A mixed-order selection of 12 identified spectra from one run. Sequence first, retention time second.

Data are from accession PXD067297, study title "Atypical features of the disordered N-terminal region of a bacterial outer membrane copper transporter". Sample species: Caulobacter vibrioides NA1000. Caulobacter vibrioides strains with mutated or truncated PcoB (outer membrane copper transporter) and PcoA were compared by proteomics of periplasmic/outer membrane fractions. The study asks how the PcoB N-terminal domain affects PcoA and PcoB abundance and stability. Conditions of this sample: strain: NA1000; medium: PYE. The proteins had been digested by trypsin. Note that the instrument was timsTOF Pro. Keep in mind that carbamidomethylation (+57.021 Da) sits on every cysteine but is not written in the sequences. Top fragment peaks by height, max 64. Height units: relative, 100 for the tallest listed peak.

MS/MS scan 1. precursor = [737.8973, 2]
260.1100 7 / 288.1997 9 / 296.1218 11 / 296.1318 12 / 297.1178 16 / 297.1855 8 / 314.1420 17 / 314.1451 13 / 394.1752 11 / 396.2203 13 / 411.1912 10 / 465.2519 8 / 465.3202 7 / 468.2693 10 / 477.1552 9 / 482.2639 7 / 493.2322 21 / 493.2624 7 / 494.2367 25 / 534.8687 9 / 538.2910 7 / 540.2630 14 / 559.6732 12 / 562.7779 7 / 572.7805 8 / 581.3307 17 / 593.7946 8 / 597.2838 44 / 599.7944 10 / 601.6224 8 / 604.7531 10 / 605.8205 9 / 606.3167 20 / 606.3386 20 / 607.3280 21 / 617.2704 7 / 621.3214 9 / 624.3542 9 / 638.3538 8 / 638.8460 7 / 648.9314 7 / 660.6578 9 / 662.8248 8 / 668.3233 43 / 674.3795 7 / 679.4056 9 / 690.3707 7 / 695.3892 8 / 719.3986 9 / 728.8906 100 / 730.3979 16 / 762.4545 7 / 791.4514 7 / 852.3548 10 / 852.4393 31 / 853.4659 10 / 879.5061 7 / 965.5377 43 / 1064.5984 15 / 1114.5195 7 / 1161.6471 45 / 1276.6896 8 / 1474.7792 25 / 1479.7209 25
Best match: QANPVLLAAGYTEK (confident, 99%)
Ion assignments:
y4	540.2630
y5	597.2838
y6	668.3233
y8	852.4393
y9	965.5377
y10	1064.5984
y11	1161.6471
y11^2	581.3307
y12^2	638.3538
b3	314.1451
b4	411.1912
b3-H2O	296.1318
b3-NH3	297.1178
b4-NH3	394.1752
b5-NH3	493.2322
b6-NH3	606.3167
b7-NH3	719.3986
p-H2O^2	728.8906
p	1474.7792
Recorded at 36.7 min

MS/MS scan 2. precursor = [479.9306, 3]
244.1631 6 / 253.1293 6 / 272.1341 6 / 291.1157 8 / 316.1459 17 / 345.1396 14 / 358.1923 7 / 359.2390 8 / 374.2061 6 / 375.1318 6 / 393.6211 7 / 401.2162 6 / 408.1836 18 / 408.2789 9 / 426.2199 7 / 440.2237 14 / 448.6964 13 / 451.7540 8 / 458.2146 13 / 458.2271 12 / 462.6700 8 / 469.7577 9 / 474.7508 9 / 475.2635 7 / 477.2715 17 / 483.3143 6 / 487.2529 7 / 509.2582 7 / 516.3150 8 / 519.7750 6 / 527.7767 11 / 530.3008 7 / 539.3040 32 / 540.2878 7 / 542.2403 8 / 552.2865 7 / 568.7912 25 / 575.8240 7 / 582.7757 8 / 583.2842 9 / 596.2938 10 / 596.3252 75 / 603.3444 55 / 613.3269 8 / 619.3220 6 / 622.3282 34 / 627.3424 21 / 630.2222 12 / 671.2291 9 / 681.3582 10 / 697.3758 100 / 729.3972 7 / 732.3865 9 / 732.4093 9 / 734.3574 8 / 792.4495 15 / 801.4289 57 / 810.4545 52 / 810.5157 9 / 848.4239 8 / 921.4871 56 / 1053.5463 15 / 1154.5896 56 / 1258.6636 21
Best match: LAVTDQLTGLHNR (confident, 99%)
Ion assignments:
y3	426.2199
y4	539.3040
y5	596.3252
y6	697.3758
y7	810.4545
y8^2	469.7577
y9	1053.5463
y10	1154.5896
y11^2	627.3424
y2-NH3	272.1341
y7-H2O	792.4495
y8-NH3	921.4871
y10-H2O^2	568.7912
internal TDQ	345.1396
internal TDQL	458.2271
Recorded at 27.9 min

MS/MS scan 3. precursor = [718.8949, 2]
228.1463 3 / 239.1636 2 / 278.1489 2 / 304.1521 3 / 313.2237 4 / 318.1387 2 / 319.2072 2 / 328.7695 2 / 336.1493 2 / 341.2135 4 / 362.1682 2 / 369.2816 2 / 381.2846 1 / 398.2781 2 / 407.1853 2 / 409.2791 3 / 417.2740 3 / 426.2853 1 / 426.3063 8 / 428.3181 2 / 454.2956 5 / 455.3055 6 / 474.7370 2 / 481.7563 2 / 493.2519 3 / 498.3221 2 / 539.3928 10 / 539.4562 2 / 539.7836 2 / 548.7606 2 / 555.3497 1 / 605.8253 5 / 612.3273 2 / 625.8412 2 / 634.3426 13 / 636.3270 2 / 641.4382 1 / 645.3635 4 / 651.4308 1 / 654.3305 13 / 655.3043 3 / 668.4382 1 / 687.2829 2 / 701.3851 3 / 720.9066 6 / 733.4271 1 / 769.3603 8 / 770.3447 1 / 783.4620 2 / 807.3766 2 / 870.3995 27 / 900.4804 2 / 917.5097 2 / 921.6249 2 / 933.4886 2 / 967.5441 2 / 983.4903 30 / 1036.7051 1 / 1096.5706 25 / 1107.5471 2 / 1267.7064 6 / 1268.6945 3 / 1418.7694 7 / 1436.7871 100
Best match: GIGILITDHNVRE (confident, 99%)
Ion assignments:
y5	654.3305
y6	769.3603
y7	870.3995
y8	983.4903
y9	1096.5706
b4	341.2135
b5	454.2956
b7	668.4382
b8	783.4620
b12^2	645.3635
y5-H2O	636.3270
y9-H2O^2	539.7836
a4	313.2237
a5	426.3063
p	1436.7871
Recorded at 32.7 min

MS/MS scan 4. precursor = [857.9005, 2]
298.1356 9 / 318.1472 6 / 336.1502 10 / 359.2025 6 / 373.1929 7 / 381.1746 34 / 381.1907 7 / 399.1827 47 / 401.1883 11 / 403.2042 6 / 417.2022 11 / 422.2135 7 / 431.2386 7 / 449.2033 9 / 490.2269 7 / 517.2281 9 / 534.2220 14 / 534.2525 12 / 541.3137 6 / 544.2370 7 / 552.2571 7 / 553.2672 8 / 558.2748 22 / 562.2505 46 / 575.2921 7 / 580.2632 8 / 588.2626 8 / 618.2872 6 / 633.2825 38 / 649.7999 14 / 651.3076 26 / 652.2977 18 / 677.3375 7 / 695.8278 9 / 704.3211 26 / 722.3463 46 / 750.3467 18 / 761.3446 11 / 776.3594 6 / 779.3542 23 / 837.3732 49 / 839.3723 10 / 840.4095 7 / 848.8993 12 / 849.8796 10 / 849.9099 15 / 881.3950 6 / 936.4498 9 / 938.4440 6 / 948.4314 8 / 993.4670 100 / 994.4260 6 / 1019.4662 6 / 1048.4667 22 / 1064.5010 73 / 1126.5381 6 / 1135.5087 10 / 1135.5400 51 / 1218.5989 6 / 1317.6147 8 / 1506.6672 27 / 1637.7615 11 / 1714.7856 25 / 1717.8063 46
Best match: DVTTYAAGVDYQ(+0.98)ASPR (fairly confident, 95%)
Ion assignments:
y3	359.2025
y7	837.3732
y8	936.4498
y10	1064.5010
y11	1135.5400
y12^2	649.7999
b4	417.2022
b5	580.2632
b6	651.3076
b7	722.3463
b8	779.3542
b10	993.4670
b3-H2O	298.1356
b4-H2O	399.1827
b5-H2O	562.2505
b6-H2O	633.2825
b7-H2O	704.3211
b8-H2O	761.3446
p-H2O^2	848.8993
p	1714.7856
Recorded at 27.5 min

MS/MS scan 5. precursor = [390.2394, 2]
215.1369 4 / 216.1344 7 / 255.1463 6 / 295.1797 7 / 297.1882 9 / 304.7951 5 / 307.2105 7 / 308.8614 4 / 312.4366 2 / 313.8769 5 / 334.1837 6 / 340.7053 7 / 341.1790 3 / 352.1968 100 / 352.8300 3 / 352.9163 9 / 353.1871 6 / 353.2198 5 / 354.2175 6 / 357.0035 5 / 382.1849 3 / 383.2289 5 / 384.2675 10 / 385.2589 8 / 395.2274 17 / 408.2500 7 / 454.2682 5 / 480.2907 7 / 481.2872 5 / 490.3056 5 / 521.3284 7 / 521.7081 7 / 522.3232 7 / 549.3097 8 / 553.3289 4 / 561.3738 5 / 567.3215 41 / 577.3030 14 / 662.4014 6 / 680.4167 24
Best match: VLSKPVH (confident, 99%)
Ion assignments:
y2	255.1463
y3	352.1968
y4	480.2907
y5	567.3215
y6	680.4167
y6^2	340.7053
y3-H2O	334.1837
y5-H2O	549.3097
y6-H2O	662.4014
internal SK	216.1344
Recorded at 14.2 min

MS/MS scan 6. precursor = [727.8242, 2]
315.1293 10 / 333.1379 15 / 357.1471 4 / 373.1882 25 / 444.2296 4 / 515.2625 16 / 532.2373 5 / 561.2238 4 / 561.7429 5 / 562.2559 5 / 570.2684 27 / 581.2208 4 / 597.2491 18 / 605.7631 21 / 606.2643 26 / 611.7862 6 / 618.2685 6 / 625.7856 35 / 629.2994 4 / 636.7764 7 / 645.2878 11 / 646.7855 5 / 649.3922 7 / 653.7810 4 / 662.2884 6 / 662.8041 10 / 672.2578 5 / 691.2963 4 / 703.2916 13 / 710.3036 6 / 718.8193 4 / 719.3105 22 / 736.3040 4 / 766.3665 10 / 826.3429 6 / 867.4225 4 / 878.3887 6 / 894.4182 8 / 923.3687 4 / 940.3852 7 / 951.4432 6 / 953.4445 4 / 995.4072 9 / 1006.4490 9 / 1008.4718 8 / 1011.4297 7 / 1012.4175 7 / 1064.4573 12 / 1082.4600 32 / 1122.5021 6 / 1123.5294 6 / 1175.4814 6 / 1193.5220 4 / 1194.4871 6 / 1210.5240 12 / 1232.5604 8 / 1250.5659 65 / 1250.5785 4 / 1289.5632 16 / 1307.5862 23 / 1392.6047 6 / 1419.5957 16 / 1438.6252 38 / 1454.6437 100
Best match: MLQAANHQGGNQGE (confident, 99%)
Ion assignments:
y3	333.1379
y6	561.2238
y8	826.3429
y9	940.3852
y10	1011.4297
y11	1082.4600
y12	1210.5240
y12^2	605.7631
b3	373.1882
b4	444.2296
b5	515.2625
b6	629.2994
b7	766.3665
b8	894.4182
b9	951.4432
b10	1008.4718
b11	1122.5021
b12	1250.5659
b12^2	625.7856
b13	1307.5862
y3-H2O	315.1293
y7-NH3	672.2578
y9-NH3	923.3687
y11-H2O	1064.4573
y12-NH3^2	597.2491
y13-NH3^2	653.7810
b12-H2O	1232.5604
b13-H2O	1289.5632
b13-H2O^2	645.2878
p-H2O^2	718.8193
p-NH3^2	719.3105
p	1454.6437
y12^2 iso1	606.2643
Recorded at 15.2 min

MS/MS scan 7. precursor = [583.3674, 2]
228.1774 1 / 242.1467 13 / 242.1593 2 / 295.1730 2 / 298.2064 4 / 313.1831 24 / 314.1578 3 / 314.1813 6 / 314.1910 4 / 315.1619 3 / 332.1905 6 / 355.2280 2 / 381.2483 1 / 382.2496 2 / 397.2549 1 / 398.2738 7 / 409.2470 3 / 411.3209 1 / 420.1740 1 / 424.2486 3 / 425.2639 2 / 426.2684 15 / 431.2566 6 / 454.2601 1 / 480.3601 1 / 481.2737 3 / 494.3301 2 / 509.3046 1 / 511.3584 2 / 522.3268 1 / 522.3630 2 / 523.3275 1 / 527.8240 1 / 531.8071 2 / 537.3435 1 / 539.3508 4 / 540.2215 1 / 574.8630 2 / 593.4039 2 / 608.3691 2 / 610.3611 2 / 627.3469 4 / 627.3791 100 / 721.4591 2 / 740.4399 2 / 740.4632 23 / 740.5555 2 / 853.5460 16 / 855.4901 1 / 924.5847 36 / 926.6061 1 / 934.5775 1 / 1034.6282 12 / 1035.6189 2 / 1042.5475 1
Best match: LQALIPVVQGK (confident, 99%)
Ion assignments:
y3	332.1905
y4	431.2566
y6	627.3791
y6^2	314.1910
y7	740.4632
y8	853.5460
y9	924.5847
b2	242.1467
b3	313.1831
b4	426.2684
b5	539.3508
y3-H2O	314.1813
y3-NH3	315.1619
y6-NH3	610.3611
y10-NH3	1035.6189
b3-H2O	295.1730
b4-NH3	409.2470
b5-NH3	522.3268
a4	398.2738
a5	511.3584
internal PVVQG	481.2737
Recorded at 39.1 min

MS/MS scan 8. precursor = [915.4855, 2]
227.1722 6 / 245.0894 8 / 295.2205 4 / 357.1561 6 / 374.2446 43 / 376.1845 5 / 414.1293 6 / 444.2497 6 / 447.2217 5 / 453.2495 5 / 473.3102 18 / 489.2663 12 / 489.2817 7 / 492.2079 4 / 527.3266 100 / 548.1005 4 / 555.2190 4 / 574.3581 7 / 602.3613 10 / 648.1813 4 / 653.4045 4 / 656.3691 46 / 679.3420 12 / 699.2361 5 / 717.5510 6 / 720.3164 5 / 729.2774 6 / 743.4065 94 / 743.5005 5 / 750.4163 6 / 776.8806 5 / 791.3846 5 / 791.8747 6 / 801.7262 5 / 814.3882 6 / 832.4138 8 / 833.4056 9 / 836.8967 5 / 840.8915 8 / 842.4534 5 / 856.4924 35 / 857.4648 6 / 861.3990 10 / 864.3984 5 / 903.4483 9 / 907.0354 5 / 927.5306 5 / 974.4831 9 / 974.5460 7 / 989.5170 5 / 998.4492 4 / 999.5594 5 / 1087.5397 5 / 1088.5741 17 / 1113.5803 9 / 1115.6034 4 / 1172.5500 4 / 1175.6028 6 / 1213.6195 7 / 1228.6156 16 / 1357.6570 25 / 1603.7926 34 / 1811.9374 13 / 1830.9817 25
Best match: LIFVEDDAALSEPGVVR (confident, 99%)
Ion assignments:
y5	527.3266
y6	656.3691
y7	743.4065
y8	856.4924
y9	927.5306
y11	1113.5803
y12	1228.6156
y13	1357.6570
y13^2	679.3420
y15	1603.7926
b2	227.1722
b3	374.2446
b4	473.3102
b5	602.3613
b7	832.4138
b8	903.4483
b9	974.4831
b7-H2O	814.3882
a5	574.3581
internal FVE	376.1845
Recorded at 46.1 min

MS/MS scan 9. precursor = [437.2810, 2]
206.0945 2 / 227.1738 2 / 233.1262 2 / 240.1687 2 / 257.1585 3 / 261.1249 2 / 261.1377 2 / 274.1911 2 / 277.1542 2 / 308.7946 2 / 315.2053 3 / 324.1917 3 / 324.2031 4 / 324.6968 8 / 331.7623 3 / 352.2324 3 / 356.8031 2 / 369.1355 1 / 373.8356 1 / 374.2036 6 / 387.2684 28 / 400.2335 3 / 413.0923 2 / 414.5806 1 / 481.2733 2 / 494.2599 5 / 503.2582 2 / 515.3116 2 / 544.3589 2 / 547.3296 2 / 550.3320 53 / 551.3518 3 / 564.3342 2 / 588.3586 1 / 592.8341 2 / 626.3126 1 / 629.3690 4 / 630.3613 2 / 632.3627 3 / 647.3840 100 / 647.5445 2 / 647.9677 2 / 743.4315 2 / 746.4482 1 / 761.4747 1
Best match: LLPYLVR (confident, 98%)
Ion assignments:
y3	387.2684
y4	550.3320
y5	647.3840
y5^2	324.1917
b2	227.1738
y2-NH3	257.1585
y5-NH3	630.3613
y6-NH3	743.4315
internal YL	277.1542
internal LPY	374.2036
Recorded at 38.0 min

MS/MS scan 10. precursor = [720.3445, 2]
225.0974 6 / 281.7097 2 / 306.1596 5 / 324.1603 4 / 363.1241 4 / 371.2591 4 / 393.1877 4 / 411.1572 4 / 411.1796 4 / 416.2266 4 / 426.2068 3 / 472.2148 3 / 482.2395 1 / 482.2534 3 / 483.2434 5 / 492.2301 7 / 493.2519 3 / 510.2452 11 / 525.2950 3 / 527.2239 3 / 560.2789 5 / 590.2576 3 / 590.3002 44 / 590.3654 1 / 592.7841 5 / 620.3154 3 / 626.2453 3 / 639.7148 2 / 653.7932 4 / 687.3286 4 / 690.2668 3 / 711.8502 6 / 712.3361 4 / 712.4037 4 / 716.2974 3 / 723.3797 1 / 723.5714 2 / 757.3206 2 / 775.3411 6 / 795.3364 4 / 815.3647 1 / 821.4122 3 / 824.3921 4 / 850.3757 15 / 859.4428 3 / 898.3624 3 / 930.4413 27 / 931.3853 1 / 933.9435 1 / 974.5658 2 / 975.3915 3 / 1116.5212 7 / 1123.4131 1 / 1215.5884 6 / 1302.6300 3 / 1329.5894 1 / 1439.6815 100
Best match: HSVWPQDPGFNR (confident, 99%)
Ion assignments:
y4	493.2519
y5	590.3002
y8	930.4413
y9	1116.5212
y10	1215.5884
y11	1302.6300
b2	225.0974
b4	510.2452
b7	850.3757
y6-H2O	687.3286
b3-H2O	306.1596
b4-H2O	492.2301
a4	482.2534
p	1439.6815
internal WPQD	527.2239
Recorded at 27.3 min

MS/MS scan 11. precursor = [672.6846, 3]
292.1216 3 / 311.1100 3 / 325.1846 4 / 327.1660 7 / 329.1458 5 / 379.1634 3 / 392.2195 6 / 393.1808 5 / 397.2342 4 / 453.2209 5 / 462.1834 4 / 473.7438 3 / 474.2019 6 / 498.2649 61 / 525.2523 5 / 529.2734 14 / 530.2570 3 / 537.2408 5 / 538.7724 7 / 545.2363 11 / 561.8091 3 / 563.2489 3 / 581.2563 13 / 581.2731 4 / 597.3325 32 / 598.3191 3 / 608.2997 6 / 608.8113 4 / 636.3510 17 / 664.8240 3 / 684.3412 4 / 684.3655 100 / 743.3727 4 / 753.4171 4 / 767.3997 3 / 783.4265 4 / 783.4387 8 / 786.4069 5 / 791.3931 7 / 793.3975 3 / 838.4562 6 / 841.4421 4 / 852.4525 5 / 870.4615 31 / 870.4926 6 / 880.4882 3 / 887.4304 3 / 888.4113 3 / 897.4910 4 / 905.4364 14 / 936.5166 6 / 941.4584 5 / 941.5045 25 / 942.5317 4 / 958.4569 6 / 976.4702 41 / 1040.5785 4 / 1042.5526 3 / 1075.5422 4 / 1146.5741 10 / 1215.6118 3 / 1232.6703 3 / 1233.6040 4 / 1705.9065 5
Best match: AYGSTTPLNAVASVSVPEPR (confident, 99%)
Ion assignments:
y4	498.2649
y5	597.3325
y6	684.3655
y7	783.4387
y7^2	392.2195
y8	870.4615
y9	941.5045
y10	1040.5785
b4	379.1634
b6	581.2563
b8	791.3931
b9	905.4364
b10	976.4702
b11	1075.5422
b12	1146.5741
b13	1233.6040
y8-H2O	852.4525
b6-H2O	563.2489
b9-H2O	887.4304
b9-NH3	888.4113
b10-H2O	958.4569
b13-H2O	1215.6118
internal PLN	325.1846
Recorded at 42.0 min

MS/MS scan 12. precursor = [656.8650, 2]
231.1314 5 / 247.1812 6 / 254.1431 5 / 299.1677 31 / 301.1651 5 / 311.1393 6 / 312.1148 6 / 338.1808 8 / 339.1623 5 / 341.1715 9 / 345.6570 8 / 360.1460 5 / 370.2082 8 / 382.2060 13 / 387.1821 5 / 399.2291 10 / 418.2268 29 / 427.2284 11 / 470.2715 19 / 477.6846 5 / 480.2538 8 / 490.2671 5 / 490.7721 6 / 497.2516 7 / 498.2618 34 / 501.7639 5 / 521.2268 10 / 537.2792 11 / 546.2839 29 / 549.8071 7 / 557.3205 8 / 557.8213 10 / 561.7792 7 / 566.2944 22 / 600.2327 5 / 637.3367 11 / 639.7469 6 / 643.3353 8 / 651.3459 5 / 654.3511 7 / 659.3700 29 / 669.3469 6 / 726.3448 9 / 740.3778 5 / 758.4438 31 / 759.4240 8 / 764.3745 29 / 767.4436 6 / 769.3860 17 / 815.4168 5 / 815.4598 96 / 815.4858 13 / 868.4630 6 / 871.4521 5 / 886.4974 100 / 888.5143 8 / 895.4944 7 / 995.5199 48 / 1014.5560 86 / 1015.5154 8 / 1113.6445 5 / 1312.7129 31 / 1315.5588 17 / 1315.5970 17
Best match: GAAVQAGVLQGDVK (confident, 99%)
Ion assignments:
y4	418.2268
y5	546.2839
y6	659.3700
y7	758.4438
y8	815.4598
y9	886.4974
y10	1014.5560
y11	1113.6445
y11^2	557.3205
b4	299.1677
b5	427.2284
b6	498.2618
b8	654.3511
b9	767.4436
b10	895.4944
y8-H2O^2	399.2291
b6-H2O	480.2538
b7-H2O	537.2792
b8-NH3	637.3367
a6	470.2715
p	1312.7129
internal AAVQ	370.2082
y11^2 iso1	557.8213
Recorded at 26.0 min